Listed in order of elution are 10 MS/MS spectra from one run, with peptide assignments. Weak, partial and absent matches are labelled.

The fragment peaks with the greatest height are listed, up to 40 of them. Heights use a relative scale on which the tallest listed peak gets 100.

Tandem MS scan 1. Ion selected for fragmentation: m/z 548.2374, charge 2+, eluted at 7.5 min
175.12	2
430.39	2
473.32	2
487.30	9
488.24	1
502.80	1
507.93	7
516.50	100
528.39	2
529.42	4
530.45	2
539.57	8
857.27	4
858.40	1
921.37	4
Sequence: RC[+57.0215]IDM[+15.9949]NDR
Confidence in the match: 90%
Peaks accounted for:
y(1)+	175.12

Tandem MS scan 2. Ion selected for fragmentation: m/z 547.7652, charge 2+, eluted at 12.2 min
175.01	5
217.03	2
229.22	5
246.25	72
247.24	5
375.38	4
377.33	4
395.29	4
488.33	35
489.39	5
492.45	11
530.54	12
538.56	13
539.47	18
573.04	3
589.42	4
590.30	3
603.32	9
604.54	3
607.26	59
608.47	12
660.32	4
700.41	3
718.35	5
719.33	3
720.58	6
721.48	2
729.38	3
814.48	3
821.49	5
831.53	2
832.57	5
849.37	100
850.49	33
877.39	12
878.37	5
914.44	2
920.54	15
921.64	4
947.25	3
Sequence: YGRDDIEAR
Confidence in the match: 99%
Peaks accounted for:
y(2)-NH3+	229.22
y(2)+	246.25
y(3)+	375.38
b(3)+	377.33
y(4)+	488.33
y(4)+ 13C	489.39
b(4)+	492.45
p-H2O++	538.56
b(5)-H2O+	589.42
y(5)+	603.32
b(5)+	607.26
y(6)-H2O+	700.41
y(6)+	718.35
y(6)+ 13C	719.33
a(7)+	821.49
b(7)-H2O+	831.53
b(7)+	849.37
b(7)+ 13C	850.49
y(8)-NH3+	914.44
b(8)+	920.54
b(8)+ 13C	921.64

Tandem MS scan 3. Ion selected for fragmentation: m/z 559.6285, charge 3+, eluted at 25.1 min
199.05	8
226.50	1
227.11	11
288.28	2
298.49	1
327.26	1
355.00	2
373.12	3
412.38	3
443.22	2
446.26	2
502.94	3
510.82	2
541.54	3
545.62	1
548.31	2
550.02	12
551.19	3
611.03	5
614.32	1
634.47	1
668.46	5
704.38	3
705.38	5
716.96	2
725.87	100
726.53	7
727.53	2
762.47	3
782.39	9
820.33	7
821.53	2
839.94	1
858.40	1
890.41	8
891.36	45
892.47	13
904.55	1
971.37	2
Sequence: LIDDLSTSVVRDESK
Confidence in the match: 90%
Peaks accounted for:
a(2)+	199.05
b(2)+	227.11
y(11)++	611.03
y(12)++	668.46
y(13)-H2O++	716.96
y(13)++	725.87
y(14)++	782.39

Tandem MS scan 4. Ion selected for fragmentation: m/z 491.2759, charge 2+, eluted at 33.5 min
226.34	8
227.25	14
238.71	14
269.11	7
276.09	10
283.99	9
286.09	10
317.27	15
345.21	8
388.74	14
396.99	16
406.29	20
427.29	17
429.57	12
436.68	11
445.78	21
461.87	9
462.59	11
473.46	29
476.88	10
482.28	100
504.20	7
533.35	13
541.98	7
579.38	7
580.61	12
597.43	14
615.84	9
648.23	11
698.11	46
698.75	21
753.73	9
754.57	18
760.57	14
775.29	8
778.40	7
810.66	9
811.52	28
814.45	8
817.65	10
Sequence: GLLTFM[+15.9949]VGK
Confidence in the match: 98%
Peaks accounted for:
y(7)++	406.29
p-H2O++	482.28
y(5)-H2O+	579.38
y(5)+	597.43
y(6)+	698.11
b(7)-H2O+	760.57
b(7)+	778.40
y(7)+	811.52
b(8)-H2O+	817.65

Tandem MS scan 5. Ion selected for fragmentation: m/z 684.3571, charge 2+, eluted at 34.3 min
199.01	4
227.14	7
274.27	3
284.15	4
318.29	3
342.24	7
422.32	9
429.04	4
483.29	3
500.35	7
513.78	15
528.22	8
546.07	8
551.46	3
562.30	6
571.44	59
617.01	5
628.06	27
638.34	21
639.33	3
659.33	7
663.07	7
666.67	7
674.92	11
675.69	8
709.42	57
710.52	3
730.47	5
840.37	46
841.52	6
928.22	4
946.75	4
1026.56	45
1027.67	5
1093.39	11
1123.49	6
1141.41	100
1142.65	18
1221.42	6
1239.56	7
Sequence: IIDWMASEFKK
Confidence in the match: 99%
Peaks accounted for:
a(2)+	199.01
b(2)+	227.14
b(3)+	342.24
y(3)+	422.32
a(4)+	500.35
y(8)++	513.78
b(4)+	528.22
y(4)+	551.46
y(9)++	571.44
y(10)++	628.06
y(5)+	638.34
y(5)+ 13C	639.33
b(5)+	659.33
p-H2O++	674.92
y(6)+	709.42
y(6)+ 13C	710.52
b(6)+	730.47
y(7)+	840.37
y(7)+ 13C	841.52
y(8)+	1026.56
y(8)+ 13C	1027.67
b(9)+	1093.39
y(9)-H2O+	1123.49
y(9)+	1141.41
b(10)+	1221.42

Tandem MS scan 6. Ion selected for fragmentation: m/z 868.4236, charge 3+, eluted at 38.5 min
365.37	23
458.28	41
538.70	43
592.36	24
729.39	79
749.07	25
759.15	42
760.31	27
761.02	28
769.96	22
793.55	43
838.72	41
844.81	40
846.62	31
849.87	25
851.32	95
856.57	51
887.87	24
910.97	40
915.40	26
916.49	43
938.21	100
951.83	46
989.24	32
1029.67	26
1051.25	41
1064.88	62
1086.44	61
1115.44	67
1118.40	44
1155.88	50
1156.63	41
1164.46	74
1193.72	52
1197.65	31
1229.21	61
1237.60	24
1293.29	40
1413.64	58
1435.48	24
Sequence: TTM[+15.9949]FNALTGSSQYVGNWPGVTVEK
Confidence in the match: 60%
Peaks accounted for:
y(7)++	365.37
y(8)++ or y(4)-H2O+	458.28
y(7)+	729.39
b(14)++	759.15
b(16)++	844.81
y(8)+	915.40
b(17)++	938.21
y(9)+	1029.67
b(20)++	1064.88
y(10)+	1086.44
b(21)++	1115.44
b(22)++	1164.46
b(23)++	1229.21
b(12)-H2O+	1237.60

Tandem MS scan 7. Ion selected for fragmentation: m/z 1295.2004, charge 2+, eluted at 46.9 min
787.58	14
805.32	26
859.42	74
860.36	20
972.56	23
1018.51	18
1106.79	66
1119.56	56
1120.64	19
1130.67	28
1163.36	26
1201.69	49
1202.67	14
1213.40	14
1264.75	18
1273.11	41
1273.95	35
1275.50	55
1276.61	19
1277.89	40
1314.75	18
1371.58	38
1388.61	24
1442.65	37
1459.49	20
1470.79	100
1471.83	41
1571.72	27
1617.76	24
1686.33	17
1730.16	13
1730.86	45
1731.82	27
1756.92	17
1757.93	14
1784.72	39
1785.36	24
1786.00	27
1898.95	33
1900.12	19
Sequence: TYLPLRDLGTALGVTNVNWDAATK
Confidence in the match: 90%
Peaks accounted for:
y(7)+	805.32
b(7)+	859.42
b(7)+ 13C	860.36
b(8)+	972.56
y(9)+	1018.51
y(21)++	1106.79
y(10)+	1119.56
y(10)+ 13C	1120.64
b(10)+	1130.67
y(22)++	1163.36
b(11)+	1201.69
b(11)+ 13C	1202.67
y(12)+	1275.50
y(12)+ 13C	1276.61
b(12)+	1314.75
b(13)+	1371.58
y(13)+	1388.61
y(14)+	1459.49
b(14)+	1470.79
b(14)+ 13C	1471.83
b(15)+	1571.72
y(16)+	1617.76
y(17)+	1730.86
y(17)+ 13C	1731.82
a(17)+	1756.92
b(17)+	1784.72
b(18)+	1898.95
b(18)+ 13C	1900.12

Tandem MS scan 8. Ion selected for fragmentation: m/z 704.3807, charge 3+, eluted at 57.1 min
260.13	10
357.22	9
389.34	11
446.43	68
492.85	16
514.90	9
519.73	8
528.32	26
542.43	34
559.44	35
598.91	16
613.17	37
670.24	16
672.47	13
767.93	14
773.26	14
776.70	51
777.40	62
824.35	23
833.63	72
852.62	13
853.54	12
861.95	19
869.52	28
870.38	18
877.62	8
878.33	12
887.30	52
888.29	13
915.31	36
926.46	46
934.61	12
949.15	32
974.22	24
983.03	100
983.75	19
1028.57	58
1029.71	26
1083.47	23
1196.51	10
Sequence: TLTDNDINPVIDQILGELK
Confidence in the match: 99%
Peaks accounted for:
y(2)+	260.13
y(3)+	389.34
y(4)+	446.43
b(9)++	492.85
y(9)++	514.90
b(5)-NH3+	528.32
b(10)++	542.43
y(5)+	559.44
b(11)++	598.91
y(11)++	613.17
y(12)++	670.24
y(6)+	672.47
b(14)-H2O++	767.93
b(7)+	773.26
b(14)++	776.70
b(15)-H2O++	824.35
b(15)++	833.63
b(16)++	861.95
b(8)+	887.30
b(8)+ 13C	888.29
y(8)+	915.31
b(17)++	926.46
y(17)++	949.15
b(18)-H2O++	974.22
b(18)++	983.03
y(9)+	1028.57
y(9)+ 13C	1029.71
b(10)+	1083.47
b(11)+	1196.51

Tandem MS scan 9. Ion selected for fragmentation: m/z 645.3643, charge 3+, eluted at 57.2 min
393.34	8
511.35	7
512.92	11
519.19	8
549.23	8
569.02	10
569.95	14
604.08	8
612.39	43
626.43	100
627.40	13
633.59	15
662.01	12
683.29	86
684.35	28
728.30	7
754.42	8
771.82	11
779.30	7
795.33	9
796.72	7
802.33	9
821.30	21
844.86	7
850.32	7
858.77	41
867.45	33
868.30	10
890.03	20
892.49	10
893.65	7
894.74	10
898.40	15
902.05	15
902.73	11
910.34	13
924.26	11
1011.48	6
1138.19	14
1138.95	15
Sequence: NAELLKKLNIHLEENR
Confidence in the match: 90%
Peaks accounted for:
b(9)++ or y(8)++	512.92
b(14)+++	549.23
y(9)++ or b(10)++	569.02
y(10)++	633.59
y(12)++	754.42
b(8)-H2O+ or y(7)-H2O+	892.49
y(7)+ or b(8)+	910.34

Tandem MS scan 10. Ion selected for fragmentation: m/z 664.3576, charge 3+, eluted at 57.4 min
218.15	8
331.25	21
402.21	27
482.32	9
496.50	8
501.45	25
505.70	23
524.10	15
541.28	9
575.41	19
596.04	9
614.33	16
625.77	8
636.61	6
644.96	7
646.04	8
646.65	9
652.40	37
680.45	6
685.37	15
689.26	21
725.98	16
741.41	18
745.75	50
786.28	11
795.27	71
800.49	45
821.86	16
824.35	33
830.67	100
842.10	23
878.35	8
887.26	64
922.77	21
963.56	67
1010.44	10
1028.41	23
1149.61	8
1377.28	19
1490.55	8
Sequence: QGELIEATWYDALVAIAK
Confidence in the match: 99%
Peaks accounted for:
y(2)+	218.15
y(3)+	331.25
y(4)+	402.21
y(9)++	482.32
y(5)+	501.45
b(9)-H2O++	505.70
b(5)-NH3+	524.10
b(5)+	541.28
y(10)++	575.41
b(10)++	596.04
y(6)+	614.33
y(11)++	625.77
b(11)-H2O++	644.96
y(12)-H2O++ or b(6)-H2O+	652.40
b(12)-H2O++	680.45
y(7)+	685.37
b(12)++	689.26
y(13)++	725.98
b(7)+	741.41
b(13)++	745.75
b(14)-H2O++	786.28
b(14)++	795.27
y(8)+	800.49
b(15)-H2O++	821.86
b(8)-H2O+	824.35
b(15)++	830.67
b(16)-H2O++	878.35
b(16)++	887.26
y(9)+	963.56
b(9)-H2O+	1010.44
b(9)+	1028.41
y(10)+	1149.61
b(13)+	1490.55

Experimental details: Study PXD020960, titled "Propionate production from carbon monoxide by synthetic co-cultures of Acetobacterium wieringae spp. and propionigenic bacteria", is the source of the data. Species in the dataset: Acetobacterium wieringae and Anaerotignum neopropionicum DSM 3847. Conditions of this sample: strain: Acetobacterium wieringae strain JM + Anaerotignum neopropionicum DSM 3847; material: cell pellet; treatment: carbon monoxide with 20 mM acetate; medium: basal medium with 1 mM formate, 0.1 g/L yeast extract, 20 mM acetate, CO/N2/CO2 (50:30:20) headspace; time: day 4; extract: SDS lysate, in-gel trypsin digest; fraction: gel slice 1. Cleavage enzyme: trypsin. Instrument used: LTQ Orbitrap. Fragmentation used: CID. Fragment masses are of low resolution, good to about 0.5 m/z.